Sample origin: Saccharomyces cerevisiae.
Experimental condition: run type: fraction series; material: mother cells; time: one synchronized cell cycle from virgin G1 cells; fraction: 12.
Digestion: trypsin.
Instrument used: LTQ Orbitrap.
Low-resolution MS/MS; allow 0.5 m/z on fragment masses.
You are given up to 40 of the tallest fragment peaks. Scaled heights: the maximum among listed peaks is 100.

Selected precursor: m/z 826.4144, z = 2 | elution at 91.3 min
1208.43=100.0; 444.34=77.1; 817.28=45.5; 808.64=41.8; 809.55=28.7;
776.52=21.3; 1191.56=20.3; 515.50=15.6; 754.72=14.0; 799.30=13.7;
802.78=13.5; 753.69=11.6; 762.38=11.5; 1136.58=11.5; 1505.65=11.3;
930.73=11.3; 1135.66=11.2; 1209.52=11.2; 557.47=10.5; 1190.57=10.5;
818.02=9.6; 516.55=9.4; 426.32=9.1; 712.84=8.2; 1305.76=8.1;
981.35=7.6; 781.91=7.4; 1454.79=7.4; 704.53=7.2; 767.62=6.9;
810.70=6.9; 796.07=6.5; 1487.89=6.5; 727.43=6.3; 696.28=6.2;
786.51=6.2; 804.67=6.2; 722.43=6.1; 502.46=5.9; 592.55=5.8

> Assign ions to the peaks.
y4+ (444.34) | y5+ +I (557.47) | y7+ +QN (799.30) | y8+ +M (930.73) | b6+ (722.43) | b8+ +MQ (981.35) | b10+ +NI (1208.43) | b11+ +P (1305.76) | b13+ +SL (1505.65) | y4-H2O+ (426.32) | y13-H2O++ (781.91) | b6-H2O+ (704.53) | b10-NH3+ (1191.56) | b13-H2O+ (1487.89) | y10+ or b10-H2O+ (1190.57) | precursor-H2O++ (817.28) | b10+ isotope (1209.52)

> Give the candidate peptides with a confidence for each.
1) ATC(+57.02)EFLMQNIPSLK - 99%

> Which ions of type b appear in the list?
b6, b8, b10, b11 and b13.

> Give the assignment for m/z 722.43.
m/z 722.43 is b6+: the first 6 residues (ATCEFL), charge 1+.

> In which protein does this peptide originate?
Protein BUR2 (BUR2, Q05949), residues 145 to 158.